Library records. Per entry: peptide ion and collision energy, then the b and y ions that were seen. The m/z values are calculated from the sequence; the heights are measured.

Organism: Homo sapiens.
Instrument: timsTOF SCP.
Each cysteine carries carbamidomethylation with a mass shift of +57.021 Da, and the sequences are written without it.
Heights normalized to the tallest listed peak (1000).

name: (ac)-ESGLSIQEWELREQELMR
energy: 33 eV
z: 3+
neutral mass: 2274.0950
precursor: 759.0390
Product m/z  Rel. Int.  assignment
481.248  510  y7++
537.790  513  y8++
800.386  287  b13++
886.415  571  b8
961.488  1000  y7
1074.572  149  y8
1201.537  207  b10
1314.621  77  b11
$$$$

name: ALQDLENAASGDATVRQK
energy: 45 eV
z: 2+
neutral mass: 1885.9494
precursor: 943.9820
Product m/z  Rel. Int.  assignment
313.187  590  b3
428.214  1000  b4
431.272  857  y3
541.298  514  b5
702.426  524  y6
855.421  867  b8
1346.666  657  y13
$$$$

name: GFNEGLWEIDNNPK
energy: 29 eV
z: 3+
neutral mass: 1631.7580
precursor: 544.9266
Product m/z  Rel. Int.  assignment
448.183  1000  b4
472.251  828  y4
587.278  526  y5
618.288  707  b6
700.362  733  y6
804.367  509  b7
829.405  888  y7
933.410  457  b8
1015.484  336  y8
$$$$

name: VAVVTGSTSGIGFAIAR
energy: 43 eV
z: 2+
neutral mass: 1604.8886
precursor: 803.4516
Product m/z  Rel. Int.  assignment
246.156  440  y2
270.181  1000  b3
359.240  288  y3
369.250  484  b4
430.277  560  y4
470.297  337  b5
527.319  516  b6
577.346  228  y5
614.351  304  b7
634.367  750  y6
747.451  554  y7
804.473  995  y8
859.452  440  b10
891.505  418  y9
972.536  266  b11
992.552  283  y10
1079.584  277  y11
1136.606  516  y12
1237.654  462  y13
1336.722  196  y14
$$$$

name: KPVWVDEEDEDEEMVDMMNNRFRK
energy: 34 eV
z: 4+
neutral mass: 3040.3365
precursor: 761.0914
Product m/z  Rel. Int.  assignment
226.155  182  b2
325.223  515  b3
363.203  339  b6++
417.738  396  y6++
427.724  293  b7++
483.259  550  y7++
492.245  360  b8++
511.303  266  b4
548.779  640  y8++
549.759  295  b9++
606.292  477  y9++
610.371  287  b5
614.280  241  b10++
655.826  680  y10++
671.794  203  b11++
721.347  1000  y11++
725.398  537  b6
736.315  293  b12++
785.868  439  y12++
800.836  336  b13++
850.389  285  y13++
854.441  249  b7
866.356  239  b14++
907.903  561  y14++
972.424  217  y15++
983.483  249  b8
1029.938  184  y16++
1094.459  371  y17++
1098.510  30  b9
1227.553  79  b10
$$$$

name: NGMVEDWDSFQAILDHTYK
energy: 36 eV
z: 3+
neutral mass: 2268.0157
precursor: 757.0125
Product m/z  Rel. Int.  assignment
274.645  812  y4++
303.112  883  b3
310.176  539  y2
402.181  1000  b4
411.224  422  y3
531.223  445  b5
544.790  867  y9++
548.283  70  y4
663.310  875  y5
776.394  336  y6
869.907  484  y14++
889.478  641  y7
934.429  680  y15++
947.356  484  b8
960.515  578  y8
983.963  172  y16++
1088.573  78  y9
$$$$

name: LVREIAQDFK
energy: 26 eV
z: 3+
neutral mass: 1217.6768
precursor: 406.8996
Product m/z  Rel. Int.  assignment
249.655  517  b4++
294.181  471  y2
369.261  286  b3
409.208  576  y3
498.303  845  b4
503.769  609  y8++
537.267  328  y4
553.304  441  y9++
608.304  252  y5
611.388  340  b5
682.425  1000  b6
721.388  403  y6
850.430  105  y7
1006.532  168  y8
$$$$

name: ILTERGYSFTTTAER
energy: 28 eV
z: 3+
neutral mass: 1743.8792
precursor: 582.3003
Product m/z  Rel. Int.  assignment
375.199  691  y3
460.745  223  b8++
476.246  680  y4
534.280  446  b9++
577.294  926  y5
584.803  823  b10++
613.367  446  b5
644.818  366  y11++
670.388  406  b6
678.342  892  y6
721.370  189  b13++
759.863  1000  y13++
816.405  737  y14++
825.410  217  y7
833.452  366  b7
912.442  297  y8
920.484  417  b8
1067.552  377  b9
1075.505  423  y9
$$$$

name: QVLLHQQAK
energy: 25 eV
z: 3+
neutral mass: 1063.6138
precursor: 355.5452
Product m/z  Rel. Int.  assignment
218.150  646  y2
306.167  680  y5++
346.208  52  y3
362.709  663  y6++
419.251  982  y7++
474.267  1000  y4
591.361  471  b5
611.326  988  y5
719.420  337  b6
724.410  169  y6
837.494  506  y7
$$$$

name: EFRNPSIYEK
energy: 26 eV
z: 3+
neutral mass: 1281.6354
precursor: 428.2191
Product m/z  Rel. Int.  assignment
276.155  730  y2
368.697  842  y6++
433.219  631  b3
439.219  855  y3
503.769  829  y8++
547.262  480  b4
552.303  737  y4
639.335  1000  y5
731.347  553  b6
736.388  421  y6
844.431  296  b7
850.430  434  y7
$$$$

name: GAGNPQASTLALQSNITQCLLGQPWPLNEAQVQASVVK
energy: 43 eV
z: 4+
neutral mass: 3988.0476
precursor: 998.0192
Product m/z  Rel. Int.  assignment
300.130  629  b4
432.282  95  y4
691.886  800  y13++
730.446  562  y7
833.452  791  y15++
858.504  305  y8
897.481  533  y16++
925.992  1000  y17++
1172.627  552  y11
$$$$

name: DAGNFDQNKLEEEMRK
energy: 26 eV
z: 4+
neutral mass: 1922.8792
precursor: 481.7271
Product m/z  Rel. Int.  assignment
303.214  671  y2
358.136  413  b4
434.254  619  y3
467.737  129  y7++
505.204  555  b5
531.784  903  y8++
563.297  677  y4
588.806  787  y9++
652.835  632  y10++
692.340  910  y5
710.348  1000  y11++
783.883  897  y12++
821.382  716  y6
869.415  503  y14++
934.466  645  y7
$$$$

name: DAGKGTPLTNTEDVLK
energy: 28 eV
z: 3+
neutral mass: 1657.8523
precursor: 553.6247
Product m/z  Rel. Int.  assignment
314.158  513  b7++
370.701  523  b8++
372.188  477  b4
421.224  223  b9++
474.292  332  y4
516.782  912  y9++
530.257  207  b6
565.309  378  y10++
603.335  306  y5
627.310  368  b7
704.383  192  y6
740.394  166  b8
756.881  1000  b15++
818.425  461  y7
919.473  218  y8
$$$$

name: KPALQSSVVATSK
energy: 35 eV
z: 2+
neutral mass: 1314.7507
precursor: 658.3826
Product m/z  Rel. Int.  assignment
297.192  827  b3
335.193  92  y3
406.230  623  y4
410.276  490  b4
505.298  490  y5
604.366  1000  y6
625.367  949  b6
691.398  796  y7
712.399  255  b7
778.430  990  y8
811.467  959  b8
910.536  388  b9
981.573  592  b10
1019.573  571  y10
1090.610  663  y11
1187.663  428  y12
$$$$